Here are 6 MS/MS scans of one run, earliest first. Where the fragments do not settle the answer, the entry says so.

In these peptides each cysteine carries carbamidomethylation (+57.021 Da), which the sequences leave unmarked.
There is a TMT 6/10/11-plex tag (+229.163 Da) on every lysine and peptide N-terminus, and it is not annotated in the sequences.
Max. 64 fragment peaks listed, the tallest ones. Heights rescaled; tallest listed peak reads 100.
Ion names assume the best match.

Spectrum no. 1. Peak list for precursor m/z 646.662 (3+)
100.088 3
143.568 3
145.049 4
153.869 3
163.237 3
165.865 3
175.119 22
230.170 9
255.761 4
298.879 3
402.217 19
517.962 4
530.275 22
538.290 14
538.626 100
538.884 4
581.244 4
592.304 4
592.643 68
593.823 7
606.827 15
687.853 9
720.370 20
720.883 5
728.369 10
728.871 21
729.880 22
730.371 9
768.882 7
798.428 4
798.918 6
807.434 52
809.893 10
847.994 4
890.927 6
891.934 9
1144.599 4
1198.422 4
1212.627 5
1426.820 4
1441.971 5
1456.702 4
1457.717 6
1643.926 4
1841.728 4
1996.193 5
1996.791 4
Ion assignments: no ion series assigned
Top candidate: none found
Measured neutral mass: 1936.964 Da

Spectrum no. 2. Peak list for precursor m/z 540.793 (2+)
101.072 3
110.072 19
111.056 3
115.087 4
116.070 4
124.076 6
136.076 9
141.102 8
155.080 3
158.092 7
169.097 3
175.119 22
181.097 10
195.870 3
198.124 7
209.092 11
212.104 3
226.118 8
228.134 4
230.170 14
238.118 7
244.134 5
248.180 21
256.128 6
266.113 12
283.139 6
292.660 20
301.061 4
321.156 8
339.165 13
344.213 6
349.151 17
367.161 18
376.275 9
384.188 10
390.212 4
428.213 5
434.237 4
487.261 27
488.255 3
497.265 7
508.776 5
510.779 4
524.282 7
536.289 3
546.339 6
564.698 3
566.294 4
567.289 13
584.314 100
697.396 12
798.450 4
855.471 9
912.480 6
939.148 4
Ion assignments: no ion series assigned
Top candidate: not identified
Measured neutral mass: 1079.571 Da

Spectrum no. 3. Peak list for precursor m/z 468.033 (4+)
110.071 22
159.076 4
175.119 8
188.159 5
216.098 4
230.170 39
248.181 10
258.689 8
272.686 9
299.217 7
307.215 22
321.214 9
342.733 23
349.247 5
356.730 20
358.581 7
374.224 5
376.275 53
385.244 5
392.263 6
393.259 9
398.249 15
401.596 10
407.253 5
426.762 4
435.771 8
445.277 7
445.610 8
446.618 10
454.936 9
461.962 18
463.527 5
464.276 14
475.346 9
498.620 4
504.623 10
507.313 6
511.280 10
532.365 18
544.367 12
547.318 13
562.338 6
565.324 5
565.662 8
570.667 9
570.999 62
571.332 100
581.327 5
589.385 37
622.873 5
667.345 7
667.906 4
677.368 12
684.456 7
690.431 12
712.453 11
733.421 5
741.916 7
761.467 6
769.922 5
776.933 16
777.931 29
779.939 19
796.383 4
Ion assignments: no ion series assigned
Top candidate: no confident match
Measured neutral mass: 1868.103 Da

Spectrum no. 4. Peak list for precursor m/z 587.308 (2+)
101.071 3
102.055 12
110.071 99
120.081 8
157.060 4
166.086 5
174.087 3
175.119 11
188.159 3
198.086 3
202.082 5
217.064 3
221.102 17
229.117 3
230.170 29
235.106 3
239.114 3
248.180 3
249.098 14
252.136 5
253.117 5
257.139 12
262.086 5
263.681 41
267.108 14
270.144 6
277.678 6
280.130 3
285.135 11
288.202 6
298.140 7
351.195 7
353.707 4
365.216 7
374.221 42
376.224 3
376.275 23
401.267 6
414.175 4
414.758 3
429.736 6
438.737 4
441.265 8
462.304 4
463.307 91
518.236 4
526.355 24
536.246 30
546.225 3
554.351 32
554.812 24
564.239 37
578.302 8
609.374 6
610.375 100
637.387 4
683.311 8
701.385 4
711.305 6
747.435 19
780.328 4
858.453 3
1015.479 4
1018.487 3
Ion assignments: no ion series assigned
Top candidate: no confident match
Measured neutral mass: 1172.601 Da

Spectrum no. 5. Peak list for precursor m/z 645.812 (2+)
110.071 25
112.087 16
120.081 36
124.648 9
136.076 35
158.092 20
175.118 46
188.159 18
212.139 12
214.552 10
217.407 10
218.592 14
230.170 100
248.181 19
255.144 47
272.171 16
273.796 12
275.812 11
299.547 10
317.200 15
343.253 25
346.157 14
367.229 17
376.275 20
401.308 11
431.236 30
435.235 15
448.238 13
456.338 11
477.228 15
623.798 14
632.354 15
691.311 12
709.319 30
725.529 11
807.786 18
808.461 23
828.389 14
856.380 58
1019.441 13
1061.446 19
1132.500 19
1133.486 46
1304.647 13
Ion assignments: no ion series assigned
Top candidate: no confident match
Measured neutral mass: 1289.609 Da

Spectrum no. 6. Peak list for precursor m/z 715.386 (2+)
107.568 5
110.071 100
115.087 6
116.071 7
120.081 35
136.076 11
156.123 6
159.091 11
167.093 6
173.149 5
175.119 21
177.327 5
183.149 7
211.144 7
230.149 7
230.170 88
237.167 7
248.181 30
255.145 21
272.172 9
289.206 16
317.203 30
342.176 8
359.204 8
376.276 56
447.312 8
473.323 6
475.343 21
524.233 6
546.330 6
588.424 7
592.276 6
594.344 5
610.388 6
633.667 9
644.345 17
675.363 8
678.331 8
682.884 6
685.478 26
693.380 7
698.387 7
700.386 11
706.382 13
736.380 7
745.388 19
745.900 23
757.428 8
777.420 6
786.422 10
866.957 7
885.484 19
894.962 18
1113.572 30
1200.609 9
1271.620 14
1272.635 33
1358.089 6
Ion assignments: imm W (159.091) | y1 (175.119) | whole tag (230.170) | y2-NH3 (255.145) | y2 (272.172) | a1 (289.206) | b1 (317.203) | y3-NH3 (342.176) | y3 (359.204) | b4 (644.345) | prec-H2O^2+ (706.382) | b5 (757.428) | y6 (786.422) | b6 (885.484) | y9 (1113.572)
Top candidate: SPTELQWSPR (95%)
Modified residues: only the fixed ones
Chemical formula: C61[13C]4H101N16[15N]O19
Calculated mass: 1428.7564 Da
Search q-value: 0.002
Measured neutral mass: 1428.757 Da
Order not shown by the fragments: P2-E4

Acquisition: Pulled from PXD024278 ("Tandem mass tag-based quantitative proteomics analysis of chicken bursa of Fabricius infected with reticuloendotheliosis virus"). Species: Gallus gallus. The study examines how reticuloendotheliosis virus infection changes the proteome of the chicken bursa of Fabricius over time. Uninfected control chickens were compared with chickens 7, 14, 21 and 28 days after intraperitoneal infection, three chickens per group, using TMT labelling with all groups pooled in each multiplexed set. Digest: trypsin. The fragmentation method was HCD, and the measurements were made on Q Exactive Plus.